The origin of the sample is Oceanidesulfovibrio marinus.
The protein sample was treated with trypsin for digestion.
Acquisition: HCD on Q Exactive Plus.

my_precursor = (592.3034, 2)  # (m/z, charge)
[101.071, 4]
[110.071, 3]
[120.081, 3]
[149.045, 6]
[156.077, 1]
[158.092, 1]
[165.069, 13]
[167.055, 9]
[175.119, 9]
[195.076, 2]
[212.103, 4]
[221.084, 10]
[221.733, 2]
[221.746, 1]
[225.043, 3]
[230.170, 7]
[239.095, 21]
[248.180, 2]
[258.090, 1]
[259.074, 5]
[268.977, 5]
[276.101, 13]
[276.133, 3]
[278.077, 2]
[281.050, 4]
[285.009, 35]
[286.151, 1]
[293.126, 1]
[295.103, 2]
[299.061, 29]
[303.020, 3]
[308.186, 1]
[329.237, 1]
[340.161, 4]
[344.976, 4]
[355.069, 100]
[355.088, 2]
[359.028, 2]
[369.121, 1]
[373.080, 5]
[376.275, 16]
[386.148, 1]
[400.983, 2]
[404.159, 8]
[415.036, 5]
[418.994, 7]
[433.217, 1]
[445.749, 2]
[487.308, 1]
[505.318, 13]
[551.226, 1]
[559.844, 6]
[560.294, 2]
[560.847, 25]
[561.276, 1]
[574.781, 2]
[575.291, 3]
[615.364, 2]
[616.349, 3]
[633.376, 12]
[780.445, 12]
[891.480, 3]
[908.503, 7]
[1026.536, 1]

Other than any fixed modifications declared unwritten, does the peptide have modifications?
Yes. On the peptide: oxidation on M1 and a TMT 6/10/11-plex tag on K7.

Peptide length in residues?
A total of 7 residues.

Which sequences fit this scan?
M[+15.9949]QQFQEK[+229.1629] [very high, 99%]

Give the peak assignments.
y1 at 376.28; y2 at 505.32; y3 at 633.38; y4 at 780.45; y5 at 908.50; b2 at 276.10; b3 at 404.16; b4 at 551.23; y2-H2O at 487.31; y3-H2O at 615.36; y3-NH3 at 616.35; y5-NH3 at 891.48; y5-H2O^2 at 445.75; b2-CH4SO at 212.10; b2-H2O at 258.09; b2-NH3 at 259.07; b3-CH4SO at 340.16; b3-H2O at 386.15; immonium Q at 101.07; immonium F at 120.08; whole tag at 230.17

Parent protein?
OmpH family outer membrane protein (DQK91_20255, A0A6P1ZAS1), residues 102 to 108.